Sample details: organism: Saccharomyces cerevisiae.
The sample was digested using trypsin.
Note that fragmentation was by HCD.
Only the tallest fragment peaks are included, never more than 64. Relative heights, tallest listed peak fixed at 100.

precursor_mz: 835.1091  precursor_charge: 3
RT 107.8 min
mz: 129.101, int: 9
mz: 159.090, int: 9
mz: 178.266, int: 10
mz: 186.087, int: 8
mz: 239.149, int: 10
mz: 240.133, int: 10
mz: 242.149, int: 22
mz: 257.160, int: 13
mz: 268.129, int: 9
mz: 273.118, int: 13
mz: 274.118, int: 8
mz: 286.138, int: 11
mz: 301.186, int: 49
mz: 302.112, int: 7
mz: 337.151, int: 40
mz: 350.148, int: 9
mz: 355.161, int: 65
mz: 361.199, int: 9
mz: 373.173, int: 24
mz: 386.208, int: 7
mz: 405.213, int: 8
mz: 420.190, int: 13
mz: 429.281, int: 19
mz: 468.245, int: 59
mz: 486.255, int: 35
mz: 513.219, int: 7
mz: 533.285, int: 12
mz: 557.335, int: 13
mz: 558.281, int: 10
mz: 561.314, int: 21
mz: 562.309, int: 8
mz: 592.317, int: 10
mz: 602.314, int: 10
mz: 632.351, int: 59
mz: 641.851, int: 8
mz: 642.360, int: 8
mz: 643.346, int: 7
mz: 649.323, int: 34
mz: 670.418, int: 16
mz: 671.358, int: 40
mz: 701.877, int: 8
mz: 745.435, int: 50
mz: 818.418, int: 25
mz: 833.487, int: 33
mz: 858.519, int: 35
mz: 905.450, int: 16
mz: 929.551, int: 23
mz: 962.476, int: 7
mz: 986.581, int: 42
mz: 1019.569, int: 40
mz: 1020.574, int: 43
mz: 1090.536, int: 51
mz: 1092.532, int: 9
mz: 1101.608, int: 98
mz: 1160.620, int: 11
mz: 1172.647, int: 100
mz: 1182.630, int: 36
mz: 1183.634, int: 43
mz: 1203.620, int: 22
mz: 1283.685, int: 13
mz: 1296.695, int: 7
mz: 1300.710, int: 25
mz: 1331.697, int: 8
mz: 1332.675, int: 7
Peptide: KQDWIFSGQLQAN[Deamidated]GALIASLWR
ID confidence: 99%
Modified residues: deamidation on N13 | Calculated mass: 2502.3019 Da | Precursor error: +1.4 ppm | Backbone bonds with an ion: 16 of 21 | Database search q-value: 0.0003 | Neutral mass: 2502.305 Da | Order not fixed by the main ion series: K1-Q2, D3-I5, S19-L20, W21-R22
Interpreted peaks:
ion	m/z
Imm-W	159.090
int(GQ)	186.087
b2-H2O	239.149
b2-NH3	240.133
int(QL)	242.149
b2	257.160
int(SGQ)	273.118
int(DW-CO)	274.118
int(DW)	302.112
b3-NH3	355.161
y2	361.199
int(SGQL)	386.208
int(IFSG)	405.213
int(FSGQ)	420.190
y4	561.314
b10^2	602.314
y5	632.351
y12-H2O^2	641.851
b5	671.358
y6	745.435
b6	818.418
y7	858.519
b7	905.450
y8	929.551
b8	962.476
y9	986.581
b9	1090.536
y10	1101.608
y11	1172.647
b10	1203.620
y12-NH3	1283.685
y12	1300.710
b11	1331.697